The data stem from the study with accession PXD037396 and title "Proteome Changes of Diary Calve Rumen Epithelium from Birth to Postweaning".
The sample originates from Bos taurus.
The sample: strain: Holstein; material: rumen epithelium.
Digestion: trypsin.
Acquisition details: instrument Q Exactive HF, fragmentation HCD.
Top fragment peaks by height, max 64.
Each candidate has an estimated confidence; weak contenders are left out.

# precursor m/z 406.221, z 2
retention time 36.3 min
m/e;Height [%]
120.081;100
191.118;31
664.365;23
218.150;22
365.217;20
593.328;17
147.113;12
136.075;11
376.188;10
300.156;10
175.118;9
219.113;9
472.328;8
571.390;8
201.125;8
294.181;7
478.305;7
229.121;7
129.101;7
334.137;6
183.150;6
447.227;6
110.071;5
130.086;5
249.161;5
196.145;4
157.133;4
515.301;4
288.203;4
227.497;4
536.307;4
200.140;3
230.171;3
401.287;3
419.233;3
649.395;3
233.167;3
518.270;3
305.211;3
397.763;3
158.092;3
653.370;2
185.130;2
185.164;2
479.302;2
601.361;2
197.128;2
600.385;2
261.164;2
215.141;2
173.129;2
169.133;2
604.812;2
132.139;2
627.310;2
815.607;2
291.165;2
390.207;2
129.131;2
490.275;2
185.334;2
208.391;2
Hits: {"FADIFAK": 0.99}
Share of listed intensity explained: 67%
Backbone bonds with an ion: 6 of 6
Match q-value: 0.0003
Annotated peaks:
y1: 147.113
y2: 218.150
y3: 365.217
y4: 478.305
y5: 593.328
y6: 664.365
b2: 219.113
b3: 334.137
b4: 447.227
y1-H2O: 129.101
y1-NH3: 130.086
y2-H2O: 200.140
y2-NH3: 201.125
a2: 191.118
int. DI: 229.121
int. ADI: 300.156
int. DIF: 376.188
imm. F: 120.081